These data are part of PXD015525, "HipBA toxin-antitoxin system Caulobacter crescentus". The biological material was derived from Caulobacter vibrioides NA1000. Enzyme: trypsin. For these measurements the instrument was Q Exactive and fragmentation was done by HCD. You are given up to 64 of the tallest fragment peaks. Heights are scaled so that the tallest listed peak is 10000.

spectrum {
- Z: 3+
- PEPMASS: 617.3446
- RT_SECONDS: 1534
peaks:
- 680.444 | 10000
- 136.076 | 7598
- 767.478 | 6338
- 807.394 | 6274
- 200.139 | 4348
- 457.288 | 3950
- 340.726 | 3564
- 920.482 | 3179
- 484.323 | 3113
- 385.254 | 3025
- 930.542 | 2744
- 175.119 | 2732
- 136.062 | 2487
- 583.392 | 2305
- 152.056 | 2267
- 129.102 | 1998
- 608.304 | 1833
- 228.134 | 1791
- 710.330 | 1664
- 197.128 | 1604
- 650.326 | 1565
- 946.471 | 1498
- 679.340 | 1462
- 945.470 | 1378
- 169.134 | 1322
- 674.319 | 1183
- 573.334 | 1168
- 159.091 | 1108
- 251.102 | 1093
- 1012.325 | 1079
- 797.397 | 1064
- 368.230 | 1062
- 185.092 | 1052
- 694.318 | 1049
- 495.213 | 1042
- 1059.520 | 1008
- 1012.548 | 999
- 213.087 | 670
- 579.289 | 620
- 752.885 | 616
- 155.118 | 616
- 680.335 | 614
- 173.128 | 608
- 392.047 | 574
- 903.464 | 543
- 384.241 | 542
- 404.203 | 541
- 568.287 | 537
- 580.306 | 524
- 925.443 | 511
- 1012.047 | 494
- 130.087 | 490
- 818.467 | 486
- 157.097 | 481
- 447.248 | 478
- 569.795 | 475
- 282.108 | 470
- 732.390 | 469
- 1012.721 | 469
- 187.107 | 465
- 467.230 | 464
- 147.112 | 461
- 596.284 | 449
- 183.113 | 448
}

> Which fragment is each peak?
175.119 y1 +R; 385.254 y3 +PL; 484.323 y4 +V; 583.392 y5 +V; 680.444 y6 +P; 340.726 y6²⁺; 767.478 y7 +S; 384.241 y7²⁺; 930.542 y8 +Y; 608.304 b5; 679.340 b6 +A; 807.394 b7 +Q; 404.203 b7²⁺; 920.482 b8 +I; 368.230 y3-NH3; 903.464 b8-NH3; 580.306 a5; 157.097 SP-CO internal; 169.134 PV-CO internal; 185.092 SP internal; 197.128 PV internal; 251.102 YS internal; 136.076 imm(Y)

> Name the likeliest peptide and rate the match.
1. IEDHLAQIYSPVVPLR	0.99

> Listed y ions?
y1, y3, y4, y5, y6, y7 and y8.

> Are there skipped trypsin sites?
There are none.